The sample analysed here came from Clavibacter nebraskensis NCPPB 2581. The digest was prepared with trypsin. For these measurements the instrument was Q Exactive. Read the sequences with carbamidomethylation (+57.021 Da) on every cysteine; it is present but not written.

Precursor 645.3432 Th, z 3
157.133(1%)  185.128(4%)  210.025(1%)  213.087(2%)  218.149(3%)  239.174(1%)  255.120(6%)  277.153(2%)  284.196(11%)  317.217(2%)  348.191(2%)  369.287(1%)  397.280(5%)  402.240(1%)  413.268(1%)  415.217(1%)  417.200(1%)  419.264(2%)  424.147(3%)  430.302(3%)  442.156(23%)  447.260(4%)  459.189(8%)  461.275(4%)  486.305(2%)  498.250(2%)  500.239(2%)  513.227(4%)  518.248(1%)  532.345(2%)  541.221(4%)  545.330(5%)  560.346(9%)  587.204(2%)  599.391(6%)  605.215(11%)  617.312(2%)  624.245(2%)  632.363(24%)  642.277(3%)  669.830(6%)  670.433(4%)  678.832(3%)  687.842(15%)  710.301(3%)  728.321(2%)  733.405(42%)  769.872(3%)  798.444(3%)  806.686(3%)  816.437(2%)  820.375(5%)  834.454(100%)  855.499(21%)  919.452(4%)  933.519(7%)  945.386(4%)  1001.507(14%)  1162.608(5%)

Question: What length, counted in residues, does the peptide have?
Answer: It has 19 residues.

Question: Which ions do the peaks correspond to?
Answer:
ion	m/z
y2	218.149
y3	317.217
y4	430.302
y5	545.330
y6	632.363
y7	733.405
y8	834.454
y9	933.519
y12	1162.608
y14++	687.842
b2	185.128
b3	284.196
b4	397.280
b5	560.346
b10	1001.507
y4-NH3	413.268
y8-H2O	816.437
y14-H2O++	678.832
a2	157.133
a4	369.287
a5	532.345
internal PD	213.087
internal LY	277.153
internal SDLV	415.217
internal DVTT	417.200
internal PDGGD	442.156
internal AVLY	447.260
internal PDGGDV	541.221

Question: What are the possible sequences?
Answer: LAVLYPDGGDVTTSDLVAK (99%)
Likely co-fragmented peptide: VDGQGDGVPVGVGQALTLPR/3 at m/z 645.68, with y4 486.305, y5 599.391, b8 728.321, y8 855.499